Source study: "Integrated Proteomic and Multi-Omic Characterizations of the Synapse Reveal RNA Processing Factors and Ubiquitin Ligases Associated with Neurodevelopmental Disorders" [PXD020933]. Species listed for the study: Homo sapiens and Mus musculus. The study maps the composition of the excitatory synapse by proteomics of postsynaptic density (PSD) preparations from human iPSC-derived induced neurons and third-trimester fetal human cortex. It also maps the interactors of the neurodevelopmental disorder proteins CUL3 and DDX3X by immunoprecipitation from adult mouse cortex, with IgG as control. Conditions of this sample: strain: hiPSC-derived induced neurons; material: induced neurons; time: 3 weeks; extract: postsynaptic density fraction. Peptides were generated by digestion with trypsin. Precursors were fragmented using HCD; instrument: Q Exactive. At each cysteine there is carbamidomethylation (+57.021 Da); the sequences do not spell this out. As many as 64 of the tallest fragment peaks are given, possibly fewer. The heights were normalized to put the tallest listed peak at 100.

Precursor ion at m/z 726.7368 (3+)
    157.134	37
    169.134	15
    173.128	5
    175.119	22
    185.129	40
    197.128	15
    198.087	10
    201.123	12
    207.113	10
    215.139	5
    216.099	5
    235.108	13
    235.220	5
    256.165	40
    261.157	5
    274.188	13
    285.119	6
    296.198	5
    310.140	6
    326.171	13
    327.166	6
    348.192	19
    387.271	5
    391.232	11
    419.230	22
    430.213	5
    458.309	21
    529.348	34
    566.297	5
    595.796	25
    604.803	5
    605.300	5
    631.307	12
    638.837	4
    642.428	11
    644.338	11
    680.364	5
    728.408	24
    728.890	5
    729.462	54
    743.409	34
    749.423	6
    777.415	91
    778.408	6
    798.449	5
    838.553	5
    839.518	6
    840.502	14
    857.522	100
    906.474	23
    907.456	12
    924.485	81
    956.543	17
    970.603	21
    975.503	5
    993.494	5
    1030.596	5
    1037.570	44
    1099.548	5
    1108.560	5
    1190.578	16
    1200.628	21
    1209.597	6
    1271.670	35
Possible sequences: {"[Formyl]-QYKPVVYSNTIQSLAAIVR": "likely, 80%"}
Precursor neutral mass: 2177.189 Da
Fragment matches: 175.12 y1 | 274.19 y2 | 387.27 y3 | 458.31 y4 | 529.35 y5 | 642.43 y6 | 729.46 y7 | 857.52 y8 | 970.60 y9 | 644.34 b5 | 743.41 b6 | 906.47 b7 | 604.80 b10^2 | 839.52 y8-18 | 840.50 y8-17 | 430.21 b3-18 | 216.10 b3-17^2 | 975.50 b8-18 | 1190.58 b10-18 | 595.80 b10-18^2 | 256.17 internal LAA | 296.20 internal PVV | 605.30 b10^2 13C